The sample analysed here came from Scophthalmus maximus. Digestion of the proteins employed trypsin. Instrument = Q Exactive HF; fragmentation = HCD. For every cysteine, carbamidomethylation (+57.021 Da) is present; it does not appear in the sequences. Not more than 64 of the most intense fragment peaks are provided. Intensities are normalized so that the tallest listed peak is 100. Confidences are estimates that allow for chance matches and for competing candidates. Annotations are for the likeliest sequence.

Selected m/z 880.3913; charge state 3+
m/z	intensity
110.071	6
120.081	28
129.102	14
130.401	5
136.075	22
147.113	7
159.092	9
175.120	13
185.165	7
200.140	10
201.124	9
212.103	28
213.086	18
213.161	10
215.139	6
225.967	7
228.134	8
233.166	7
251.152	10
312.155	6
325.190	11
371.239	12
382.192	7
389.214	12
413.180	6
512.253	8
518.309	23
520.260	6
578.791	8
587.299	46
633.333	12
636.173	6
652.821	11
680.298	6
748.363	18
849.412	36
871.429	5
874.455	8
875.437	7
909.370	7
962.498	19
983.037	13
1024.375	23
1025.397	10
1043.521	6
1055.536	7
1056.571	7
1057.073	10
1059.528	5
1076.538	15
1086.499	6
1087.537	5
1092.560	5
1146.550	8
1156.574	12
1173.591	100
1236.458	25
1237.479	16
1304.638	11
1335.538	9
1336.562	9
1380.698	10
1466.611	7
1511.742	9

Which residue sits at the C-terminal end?
Arginine, i.e. R.

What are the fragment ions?
y1 +R: 175.12
y3 +PV: 371.24
y4 +F: 518.31
y5 +D: 633.33
y6 +D: 748.36
y7 +T: 849.41
y8 +L: 962.50
y9 +N: 1076.54
y10 +P: 1173.59
y10(2+): 587.30
y11 +M: 1304.64
y11(2+): 652.82
b3 +FLQ: 389.21
b4 +M: 520.26
b5 +C: 680.30
b7 +ND: 909.37
b8 +D: 1024.38
b10 +PD: 1236.46
b11 +V: 1335.54
y9-17: 1059.53
y10-17: 1156.57
y10-17(2+): 578.79
a2: 233.17
internal-NL-28: 200.14
internal-PN: 212.10
internal-DP: 213.09
internal-LT: 215.14
internal-NL: 228.13
internal-PDV: 312.16
internal-PNL: 325.19
F immonium: 120.08

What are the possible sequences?
FLQMCNDDPDVMPNLTDDFPVR
Estimated probability: 99%

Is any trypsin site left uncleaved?
No site was missed.

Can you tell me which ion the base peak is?
m/z 1173.591 is due to y10, that is, the last 10 residues (PNLTDDFPVR), charge 1+.